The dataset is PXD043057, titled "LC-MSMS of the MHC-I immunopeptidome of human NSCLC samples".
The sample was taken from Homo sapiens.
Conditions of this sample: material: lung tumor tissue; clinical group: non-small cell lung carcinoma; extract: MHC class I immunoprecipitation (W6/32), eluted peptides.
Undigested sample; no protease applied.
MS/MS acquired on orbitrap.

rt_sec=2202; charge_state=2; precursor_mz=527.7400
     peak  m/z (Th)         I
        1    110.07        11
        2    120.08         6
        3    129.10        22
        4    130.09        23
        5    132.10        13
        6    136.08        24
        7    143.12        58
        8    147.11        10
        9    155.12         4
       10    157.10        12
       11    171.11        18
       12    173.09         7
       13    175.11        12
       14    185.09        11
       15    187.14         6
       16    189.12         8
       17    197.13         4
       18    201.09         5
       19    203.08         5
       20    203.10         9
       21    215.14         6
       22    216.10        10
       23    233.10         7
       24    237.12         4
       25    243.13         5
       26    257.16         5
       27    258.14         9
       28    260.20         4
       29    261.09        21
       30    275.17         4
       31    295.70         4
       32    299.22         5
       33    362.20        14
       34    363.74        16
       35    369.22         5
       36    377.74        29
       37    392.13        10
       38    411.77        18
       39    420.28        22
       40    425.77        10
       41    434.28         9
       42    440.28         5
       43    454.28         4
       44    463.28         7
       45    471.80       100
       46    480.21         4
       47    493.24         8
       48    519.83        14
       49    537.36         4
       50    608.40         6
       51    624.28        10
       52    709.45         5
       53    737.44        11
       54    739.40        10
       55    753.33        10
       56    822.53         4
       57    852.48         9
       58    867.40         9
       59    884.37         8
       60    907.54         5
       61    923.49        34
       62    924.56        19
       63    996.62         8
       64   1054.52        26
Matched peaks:
| m/z | ion |
|---|---|
| 129.10 | y1-H2O |
| 130.09 | y1-NH3 |
| 143.12 | a2 |
| 147.11 | y1 |
| 171.11 | b2 |
| 257.16 | y2-H2O |
| 258.14 | y2-NH3 |
| 275.17 | y2 |
| 362.20 | y3 |
| 392.13 | internal MEM |
| 493.24 | y4 |
| 624.28 | y5 |
| 753.33 | y6 |
| 884.37 | y7 |
Match: AVMEMMSQK
P(correct): 0.99
Runners-up: n/a
PTMs: none | Chemical formula: C42H75N11O14S3 | Theoretical neutral mass: 1053.4657 Da | Mass error: -0.2 ppm | Intensity explained: 26% | Backbone bonds with an ion: 7 of 8 | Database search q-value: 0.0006 | Protein's organism: Homo sapiens | Order not shown by the fragments: A1-V2